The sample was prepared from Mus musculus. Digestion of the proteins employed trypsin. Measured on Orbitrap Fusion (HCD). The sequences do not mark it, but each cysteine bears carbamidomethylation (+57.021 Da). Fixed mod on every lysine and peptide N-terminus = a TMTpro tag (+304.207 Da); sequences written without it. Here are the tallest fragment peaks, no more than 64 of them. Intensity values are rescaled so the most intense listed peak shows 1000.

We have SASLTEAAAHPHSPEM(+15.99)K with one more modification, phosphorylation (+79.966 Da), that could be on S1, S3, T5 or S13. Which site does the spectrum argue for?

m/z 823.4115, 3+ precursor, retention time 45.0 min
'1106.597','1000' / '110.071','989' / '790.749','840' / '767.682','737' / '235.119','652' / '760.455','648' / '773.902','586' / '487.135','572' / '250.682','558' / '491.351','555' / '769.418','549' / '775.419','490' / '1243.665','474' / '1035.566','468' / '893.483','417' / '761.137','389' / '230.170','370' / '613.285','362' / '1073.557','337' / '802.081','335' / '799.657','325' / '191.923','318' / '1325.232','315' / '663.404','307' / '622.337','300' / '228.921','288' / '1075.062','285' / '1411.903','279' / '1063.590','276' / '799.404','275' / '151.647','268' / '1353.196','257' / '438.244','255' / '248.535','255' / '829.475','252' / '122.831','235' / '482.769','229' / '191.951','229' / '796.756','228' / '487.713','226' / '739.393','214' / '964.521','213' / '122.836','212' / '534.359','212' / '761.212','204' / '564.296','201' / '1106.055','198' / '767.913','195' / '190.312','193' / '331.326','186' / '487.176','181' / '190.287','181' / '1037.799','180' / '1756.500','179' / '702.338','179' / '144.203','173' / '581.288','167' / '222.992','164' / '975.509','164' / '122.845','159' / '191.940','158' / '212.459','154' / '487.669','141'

Looking at b8 at 1035.566, b9 at 1106.597 and b10 at 1243.665, the match is with S13, not with T5. Take b8 at 1035.566, b9 at 1106.597 and b10 at 1243.665: this evidence fits S13 and not S3. Take b8 at 1035.566, b9 at 1106.597 and b10 at 1243.665: this evidence fits S13 and not S1. The site is S13: SASLTEAAAHPHS(+79.97)PEM(+15.99)K.

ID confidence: confident
Assigned peaks:
1106.597 → b9
110.071 → immonium H
790.749 → precursor-H3PO4+++
760.455 → y4-CH4SO
773.902 → b13-H3PO4++
1243.665 → b10
1035.566 → b8
893.483 → b6
613.285 → y7++
802.081 → precursor-CH4SO+++
663.404 → b4
622.337 → b10++
487.713 → y5-NH3++
739.393 → b12++
964.521 → b7
534.359 → y2-CH4SO
564.296 → y7-H3PO4++
581.288 → y7-CH4SO++